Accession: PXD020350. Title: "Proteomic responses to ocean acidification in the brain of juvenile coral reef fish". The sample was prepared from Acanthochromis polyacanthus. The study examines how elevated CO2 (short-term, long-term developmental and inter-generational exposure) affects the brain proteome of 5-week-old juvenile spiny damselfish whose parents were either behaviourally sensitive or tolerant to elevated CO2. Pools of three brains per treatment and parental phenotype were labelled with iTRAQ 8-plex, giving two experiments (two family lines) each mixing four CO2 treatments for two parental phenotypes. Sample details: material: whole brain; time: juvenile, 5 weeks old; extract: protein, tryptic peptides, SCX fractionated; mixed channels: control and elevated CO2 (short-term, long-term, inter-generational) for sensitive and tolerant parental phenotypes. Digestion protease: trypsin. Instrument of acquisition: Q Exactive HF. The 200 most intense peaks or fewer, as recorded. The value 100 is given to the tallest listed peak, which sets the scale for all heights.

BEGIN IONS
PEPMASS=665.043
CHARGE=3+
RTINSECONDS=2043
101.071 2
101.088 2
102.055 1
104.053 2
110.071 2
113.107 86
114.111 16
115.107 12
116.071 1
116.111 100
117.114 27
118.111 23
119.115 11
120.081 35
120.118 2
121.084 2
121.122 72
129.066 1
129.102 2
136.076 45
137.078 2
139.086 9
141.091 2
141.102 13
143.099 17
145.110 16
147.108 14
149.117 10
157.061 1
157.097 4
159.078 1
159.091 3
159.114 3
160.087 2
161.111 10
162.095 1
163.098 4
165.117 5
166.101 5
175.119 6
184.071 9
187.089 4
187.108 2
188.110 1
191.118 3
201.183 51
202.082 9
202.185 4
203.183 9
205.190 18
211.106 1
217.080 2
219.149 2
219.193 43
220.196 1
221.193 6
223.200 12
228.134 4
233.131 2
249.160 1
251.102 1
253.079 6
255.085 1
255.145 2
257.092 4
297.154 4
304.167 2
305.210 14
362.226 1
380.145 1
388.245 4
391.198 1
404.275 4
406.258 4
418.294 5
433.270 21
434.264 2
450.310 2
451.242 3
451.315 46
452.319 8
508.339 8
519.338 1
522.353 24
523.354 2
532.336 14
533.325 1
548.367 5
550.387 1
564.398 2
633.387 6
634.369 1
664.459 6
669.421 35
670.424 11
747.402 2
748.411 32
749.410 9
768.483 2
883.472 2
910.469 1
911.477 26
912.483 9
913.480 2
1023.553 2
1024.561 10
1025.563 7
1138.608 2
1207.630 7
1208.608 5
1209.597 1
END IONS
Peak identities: 451.315: y1 +K(itraq8), 522.353: y2 +A, 669.421: y3 +F, 768.483: y4 +V, 433.270: b1 +(itraq8)-Q, 532.336: b2 +V, 633.387: b3 +T, 748.411: b4 +D, 911.477: b5 +Y, 1024.561: b6 +L, 1138.608: b7 +N, 533.325: y7-NH3++, 1207.630: b8-H2O, 1208.608: b8-NH3, 159.114: int SV-CO, 184.071: int NS-H2O, 187.108: int SV, 202.082: int NS, 217.080: int TD, 228.134: int LN, 380.145: int TDY, 391.198: int YLN, 101.071: Q immonium, 136.076: Y immonium, 305.210: intact tag, 113.107: tag reporter, 114.111: tag reporter, 115.107: tag reporter, 116.111: tag reporter, 117.114: tag reporter, 118.111: tag reporter, 119.115: tag reporter, 120.118: tag reporter, 121.122: tag reporter, 137.078: Y immonium isotope, 452.319: y1 isotope, 523.354: y2 isotope, 670.424: y3 isotope, 749.410: b4 isotope, 912.483: b5 isotope, 913.480: b5 2nd isotope, 1025.563: b6 isotope
Proposed sequence: (itraq8)-QVTDYLNSVFAK(itraq8), very strong
Modified residues: an iTRAQ 8-plex tag on the N-terminus and an iTRAQ 8-plex tag on K12; Bond coverage: 11 of 11; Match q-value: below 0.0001; Source protein: Carnosine dipeptidase 1 (A0A3Q1G7V7)